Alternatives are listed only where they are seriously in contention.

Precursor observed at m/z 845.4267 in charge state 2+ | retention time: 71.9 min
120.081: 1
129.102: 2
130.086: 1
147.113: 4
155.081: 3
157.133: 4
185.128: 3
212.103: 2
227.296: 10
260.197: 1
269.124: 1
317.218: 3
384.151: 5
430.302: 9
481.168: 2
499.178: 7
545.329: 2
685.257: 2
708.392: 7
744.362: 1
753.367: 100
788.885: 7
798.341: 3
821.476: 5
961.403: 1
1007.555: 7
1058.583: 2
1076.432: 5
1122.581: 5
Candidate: LAPGGGDDWIYDLGIK
Reliability: 0.99
Mods: none; Molecular formula: C78H116N18O24; Calculated monoisotopic mass: 1688.8410 Da; Precursor error: -1.3 ppm; Backbone bonds with an ion: 11 of 15; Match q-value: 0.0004; Protein match: Carboxypeptidase B2 (CPB2, Q96IY4); Organism: Homo sapiens; Cleavage: one end was not made by the enzyme; Stretches of unproven order: P3-D7
Assignments:
  129.102 y1-H2O+
  130.086 y1-NH3+
  147.113 y1+
  155.081 internal-PG
  157.133 a2+
  185.128 b2+
  212.103 internal-PGG
  260.197 y2+
  269.124 internal-PGGG
  317.218 y3+
  384.151 internal-PGGGD
  430.302 y4+
  499.178 internal-PGGGDD
  545.329 y5+
  708.392 y6+
  744.362 y14-H2O++
  753.367 y14++
  788.885 y15++
  821.476 y7+
  1007.555 y8+
  1122.581 y9+

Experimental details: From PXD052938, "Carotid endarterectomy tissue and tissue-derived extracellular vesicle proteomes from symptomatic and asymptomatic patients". Species: Homo sapiens. Digestion of the proteins employed trypsin. Note that the data were acquired on Orbitrap Exploris 480 with HCD fragmentation.